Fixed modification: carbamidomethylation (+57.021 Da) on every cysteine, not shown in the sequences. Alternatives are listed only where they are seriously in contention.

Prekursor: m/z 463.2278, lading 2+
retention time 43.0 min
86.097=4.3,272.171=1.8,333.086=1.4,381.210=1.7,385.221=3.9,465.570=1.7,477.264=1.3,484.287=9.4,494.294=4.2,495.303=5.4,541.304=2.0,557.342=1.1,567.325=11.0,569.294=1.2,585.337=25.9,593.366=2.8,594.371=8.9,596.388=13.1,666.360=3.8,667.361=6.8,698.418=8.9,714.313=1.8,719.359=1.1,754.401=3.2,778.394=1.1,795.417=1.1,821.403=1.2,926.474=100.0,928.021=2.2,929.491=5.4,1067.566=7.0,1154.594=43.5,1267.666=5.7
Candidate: DGCVIAYK
Certainty: probable
Modifications: only the fixed ones
Calculated monoisotopic mass: 924.4375 Da
Error: +3.8 ppm
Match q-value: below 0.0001
Residues the ladder does not order: D1-C3, A6-K8
Peak identities: 86.097 = imm. L/I; 494.294 = y4; 593.366 = y5; 381.210 = y3; 333.086 = b3; 477.264 = y4-NH3

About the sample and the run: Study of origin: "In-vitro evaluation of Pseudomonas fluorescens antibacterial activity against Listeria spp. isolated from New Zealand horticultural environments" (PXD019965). The sample material stems from Pseudomonas fluorescens. Pseudomonas fluorescens isolates from an apple packhouse that inhibit Listeria on solid media were profiled by whole-cell lysate proteomics to compare secretion system proteins, especially the type VI secretion system, among strains. Four strains were analysed. Sample conditions: material: cells; medium: BHI broth; time: 24 h growth; extract: whole-cell lysate, tryptic digest. Cleavage enzyme: trypsin. Source instrument: TripleTOF 6600.